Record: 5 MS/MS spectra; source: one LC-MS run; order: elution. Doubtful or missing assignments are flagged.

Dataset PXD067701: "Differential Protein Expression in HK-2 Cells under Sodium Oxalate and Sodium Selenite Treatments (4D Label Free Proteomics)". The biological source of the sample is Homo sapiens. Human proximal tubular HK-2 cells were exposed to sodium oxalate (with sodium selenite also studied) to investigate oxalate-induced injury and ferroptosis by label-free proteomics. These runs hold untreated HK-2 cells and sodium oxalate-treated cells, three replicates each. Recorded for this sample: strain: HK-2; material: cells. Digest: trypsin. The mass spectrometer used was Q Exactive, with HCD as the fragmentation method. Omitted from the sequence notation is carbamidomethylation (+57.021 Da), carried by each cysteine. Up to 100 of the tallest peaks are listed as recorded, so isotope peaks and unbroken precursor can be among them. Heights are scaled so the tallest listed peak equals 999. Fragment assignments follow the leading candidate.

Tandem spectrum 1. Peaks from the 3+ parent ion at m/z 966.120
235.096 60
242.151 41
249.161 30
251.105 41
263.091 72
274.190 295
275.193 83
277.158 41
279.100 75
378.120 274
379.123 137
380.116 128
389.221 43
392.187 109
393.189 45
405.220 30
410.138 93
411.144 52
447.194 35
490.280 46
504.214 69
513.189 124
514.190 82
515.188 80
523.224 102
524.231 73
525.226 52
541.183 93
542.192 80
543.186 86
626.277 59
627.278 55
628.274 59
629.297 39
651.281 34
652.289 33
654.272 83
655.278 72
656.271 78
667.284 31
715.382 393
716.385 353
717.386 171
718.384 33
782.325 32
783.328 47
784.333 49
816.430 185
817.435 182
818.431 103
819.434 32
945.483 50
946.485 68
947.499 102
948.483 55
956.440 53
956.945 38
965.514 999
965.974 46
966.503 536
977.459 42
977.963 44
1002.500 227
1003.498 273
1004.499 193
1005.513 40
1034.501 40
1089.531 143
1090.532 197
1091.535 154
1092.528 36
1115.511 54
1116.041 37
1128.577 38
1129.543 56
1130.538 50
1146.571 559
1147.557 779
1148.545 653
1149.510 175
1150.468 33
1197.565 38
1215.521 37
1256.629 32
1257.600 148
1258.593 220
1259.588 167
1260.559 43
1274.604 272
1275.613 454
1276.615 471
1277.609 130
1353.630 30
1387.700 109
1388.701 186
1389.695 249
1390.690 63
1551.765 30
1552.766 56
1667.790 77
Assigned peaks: y17²⁺ = 977.459, y19²⁺ = 1115.511, b4 = 447.194, b5 = 504.214, b6 = 667.284, y14-H2O = 1667.790, y17²⁺ iso1 = 977.963
Candidate peptides: {"(pyro)-QATYGYYLGNPAEFHDSSDHHTFKK": "90%"}
Neutral mass: 2895.338 Da

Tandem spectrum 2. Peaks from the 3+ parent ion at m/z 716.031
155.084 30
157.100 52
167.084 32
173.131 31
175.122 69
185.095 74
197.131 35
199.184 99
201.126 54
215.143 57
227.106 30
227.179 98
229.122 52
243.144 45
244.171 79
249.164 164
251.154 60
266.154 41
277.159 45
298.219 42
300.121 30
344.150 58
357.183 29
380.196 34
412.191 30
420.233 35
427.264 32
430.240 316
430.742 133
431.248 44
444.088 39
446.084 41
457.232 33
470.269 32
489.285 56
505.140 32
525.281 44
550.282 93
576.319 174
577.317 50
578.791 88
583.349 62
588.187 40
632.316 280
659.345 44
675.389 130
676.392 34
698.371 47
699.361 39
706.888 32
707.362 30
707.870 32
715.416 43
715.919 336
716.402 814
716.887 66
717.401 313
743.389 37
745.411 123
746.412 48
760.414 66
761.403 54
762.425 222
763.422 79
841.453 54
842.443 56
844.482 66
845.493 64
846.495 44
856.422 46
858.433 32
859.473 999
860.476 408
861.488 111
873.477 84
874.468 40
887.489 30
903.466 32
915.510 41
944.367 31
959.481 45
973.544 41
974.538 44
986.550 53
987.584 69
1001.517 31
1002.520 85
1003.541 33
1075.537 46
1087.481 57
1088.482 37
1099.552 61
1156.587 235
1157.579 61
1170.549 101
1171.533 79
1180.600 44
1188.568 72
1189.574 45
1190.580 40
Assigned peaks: y1 = 175.122, y4 = 489.285, y5 = 576.319, y6 = 675.389, y7 = 762.425, y8 = 859.473, y8²⁺ = 430.240, b2 = 227.179, b3 = 298.219, b4 = 427.264, b6 = 583.349, b7 = 743.389, b10 = 1087.481, y8-H2O = 841.453, y8-NH3 = 842.443, y11-H2O = 1156.587, b11-H2O = 1170.549, b11-NH3 = 1171.533, a2 = 199.184, int GV = 157.100, int PS-H2O = 167.084, int TV-CO = 173.131, int PS = 185.095, int VP = 197.131, int TV = 201.126, int AEGV = 357.183, int CDND = 505.140, y8²⁺ iso1 = 430.742, y8²⁺ iso2 = 431.248, y5 iso1 = 577.317, y6 iso1 = 676.392, y7 iso1 = 763.422, y8 iso1 = 860.476, b10 iso1 = 1088.482
Candidate peptides: {"LLAEGVCDNDTVPSVSSINR": "99%"}
Neutral mass: 2145.071 Da

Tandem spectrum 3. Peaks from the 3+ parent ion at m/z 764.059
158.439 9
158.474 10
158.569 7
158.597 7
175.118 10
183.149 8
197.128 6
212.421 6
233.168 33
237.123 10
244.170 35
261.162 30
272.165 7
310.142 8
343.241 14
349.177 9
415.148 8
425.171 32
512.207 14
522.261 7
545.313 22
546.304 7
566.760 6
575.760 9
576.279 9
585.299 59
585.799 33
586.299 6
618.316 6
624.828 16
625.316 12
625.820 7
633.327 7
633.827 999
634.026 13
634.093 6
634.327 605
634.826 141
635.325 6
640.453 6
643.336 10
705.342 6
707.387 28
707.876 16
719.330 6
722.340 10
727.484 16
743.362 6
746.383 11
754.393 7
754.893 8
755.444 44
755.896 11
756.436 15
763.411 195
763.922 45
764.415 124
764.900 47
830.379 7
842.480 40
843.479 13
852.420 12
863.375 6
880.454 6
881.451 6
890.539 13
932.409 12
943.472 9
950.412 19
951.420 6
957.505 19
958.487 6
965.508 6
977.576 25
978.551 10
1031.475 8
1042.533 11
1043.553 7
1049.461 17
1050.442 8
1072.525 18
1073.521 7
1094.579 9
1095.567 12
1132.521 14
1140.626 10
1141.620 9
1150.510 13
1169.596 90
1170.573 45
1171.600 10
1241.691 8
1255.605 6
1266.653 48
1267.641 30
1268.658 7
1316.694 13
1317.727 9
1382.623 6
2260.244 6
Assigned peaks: y2 = 244.170, y3 = 343.241, y6 = 640.453, y7 = 727.484, y8 = 890.539, y9 = 977.576, y10 = 1140.626, y11 = 1241.691, b8 = 863.375, b9 = 950.412, b10 = 1049.461, b11 = 1150.510, b11²⁺ = 575.760, b20²⁺ = 1072.525, y18-H2O²⁺ = 958.487, b10-H2O = 1031.475, b11-H2O = 1132.521, b11-H2O²⁺ = 566.760, b13-H2O = 1382.623, b9 iso1 = 951.420, y10 iso1 = 1141.620
Candidate peptides: {"KLDDSCSGSVTYSYSALIVPK": "90%"}
Neutral mass: 2289.155 Da
Probably co-isolated: LFPPDDSPLPVSSR (2+), giving b2 = 261.162, y5 = 545.313, y7 = 755.444, y8 = 842.480, y9 = 957.505, y11 = 1169.596

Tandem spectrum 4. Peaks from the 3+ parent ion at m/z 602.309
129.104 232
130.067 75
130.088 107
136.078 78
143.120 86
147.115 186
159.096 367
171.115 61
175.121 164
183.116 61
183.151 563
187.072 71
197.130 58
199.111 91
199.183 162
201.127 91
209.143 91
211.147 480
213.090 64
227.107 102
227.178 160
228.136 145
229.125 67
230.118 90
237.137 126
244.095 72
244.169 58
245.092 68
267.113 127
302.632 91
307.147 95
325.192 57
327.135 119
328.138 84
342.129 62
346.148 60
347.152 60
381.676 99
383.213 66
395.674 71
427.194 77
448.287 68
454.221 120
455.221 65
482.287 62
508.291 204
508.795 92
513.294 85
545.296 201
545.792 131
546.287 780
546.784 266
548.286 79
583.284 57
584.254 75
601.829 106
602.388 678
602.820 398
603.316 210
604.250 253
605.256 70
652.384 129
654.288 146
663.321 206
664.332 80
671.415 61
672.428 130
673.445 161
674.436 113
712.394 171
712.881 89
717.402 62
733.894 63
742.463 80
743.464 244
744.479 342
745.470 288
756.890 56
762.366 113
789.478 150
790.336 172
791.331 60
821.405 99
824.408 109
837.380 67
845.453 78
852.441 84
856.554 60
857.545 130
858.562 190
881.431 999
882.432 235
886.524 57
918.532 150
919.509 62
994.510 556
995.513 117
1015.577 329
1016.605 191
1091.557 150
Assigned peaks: y1 = 147.115, y4 = 448.287, y6 = 674.436, y7 = 789.478, y8 = 918.532, y9 = 1015.577, y9²⁺ = 508.291, b2 = 267.113, b5 = 604.250, b5²⁺ = 302.632, b6 = 790.336, b6²⁺ = 395.674, y1-H2O = 129.104, y1-NH3 = 130.088, imm W = 159.096, y9²⁺ iso1 = 508.795, b5 iso1 = 605.256
Candidate peptides: {"HEHEAWPEDLISLTK": "90%"}
Neutral mass: 1803.905 Da

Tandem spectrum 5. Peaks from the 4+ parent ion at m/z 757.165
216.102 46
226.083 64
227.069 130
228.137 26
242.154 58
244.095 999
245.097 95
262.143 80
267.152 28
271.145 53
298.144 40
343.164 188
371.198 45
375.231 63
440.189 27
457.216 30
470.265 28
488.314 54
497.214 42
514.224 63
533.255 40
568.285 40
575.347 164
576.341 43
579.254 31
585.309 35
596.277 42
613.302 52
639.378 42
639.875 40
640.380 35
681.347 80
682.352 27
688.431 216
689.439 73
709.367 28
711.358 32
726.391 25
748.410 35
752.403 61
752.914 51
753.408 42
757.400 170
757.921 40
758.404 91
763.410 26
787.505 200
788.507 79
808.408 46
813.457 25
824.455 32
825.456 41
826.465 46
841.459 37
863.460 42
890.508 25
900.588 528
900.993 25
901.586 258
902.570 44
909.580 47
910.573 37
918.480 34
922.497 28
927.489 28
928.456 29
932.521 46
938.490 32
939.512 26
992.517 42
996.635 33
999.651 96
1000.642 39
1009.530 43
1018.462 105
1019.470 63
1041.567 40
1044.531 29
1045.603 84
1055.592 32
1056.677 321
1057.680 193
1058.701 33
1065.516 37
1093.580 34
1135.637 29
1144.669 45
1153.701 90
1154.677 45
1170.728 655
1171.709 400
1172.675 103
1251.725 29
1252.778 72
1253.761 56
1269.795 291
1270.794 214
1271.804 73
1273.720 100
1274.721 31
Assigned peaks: y16²⁺ = 927.489, y18²⁺ = 1044.531, b7 = 841.459, y16-H2O²⁺ = 918.480, b6-NH3 = 711.358, b7-NH3 = 824.455, b9-NH3 = 992.517
Candidate peptides: {"QAFRPQLPAYESLVQEIHHYVTSIAK": "60%", "other": "40%"}
Neutral mass: 3024.631 Da